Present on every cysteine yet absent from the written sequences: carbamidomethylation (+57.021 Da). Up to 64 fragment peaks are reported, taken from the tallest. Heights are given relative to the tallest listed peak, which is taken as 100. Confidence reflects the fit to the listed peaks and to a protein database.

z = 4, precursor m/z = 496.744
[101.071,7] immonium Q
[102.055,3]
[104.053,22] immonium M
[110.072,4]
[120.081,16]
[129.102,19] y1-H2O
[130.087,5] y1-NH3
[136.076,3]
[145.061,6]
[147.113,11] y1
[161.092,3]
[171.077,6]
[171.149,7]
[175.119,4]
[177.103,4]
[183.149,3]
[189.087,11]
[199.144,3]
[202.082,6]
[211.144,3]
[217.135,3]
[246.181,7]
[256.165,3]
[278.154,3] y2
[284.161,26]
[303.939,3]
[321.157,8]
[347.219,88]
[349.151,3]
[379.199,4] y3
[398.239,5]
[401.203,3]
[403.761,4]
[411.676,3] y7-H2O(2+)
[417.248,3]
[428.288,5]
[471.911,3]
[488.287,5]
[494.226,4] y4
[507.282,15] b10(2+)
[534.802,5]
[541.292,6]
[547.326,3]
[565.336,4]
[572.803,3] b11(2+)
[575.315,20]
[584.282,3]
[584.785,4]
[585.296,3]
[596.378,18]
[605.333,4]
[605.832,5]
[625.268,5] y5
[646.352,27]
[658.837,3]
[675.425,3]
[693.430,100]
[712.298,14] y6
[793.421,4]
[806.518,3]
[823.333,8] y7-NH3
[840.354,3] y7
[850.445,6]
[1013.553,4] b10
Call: KGRPMVISSGMQSMDTMK
Chance of being right: 90%
Close rivals: nothing close
Modifications: none; Molecular formula: C80H142N24O26S4; Theoretical neutral mass: 1982.9410 Da; Bonds covered: 8 of 17; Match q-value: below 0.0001; Precursor neutral mass: 1982.947 Da; Order not shown by the fragments: K1-G10

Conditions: Sample from Mus musculus. Sample conditions: genotype: wild type; health: healthy. Digest: trypsin. Fragmentation was carried out by HCD, with Q Exactive HF-X as the instrument.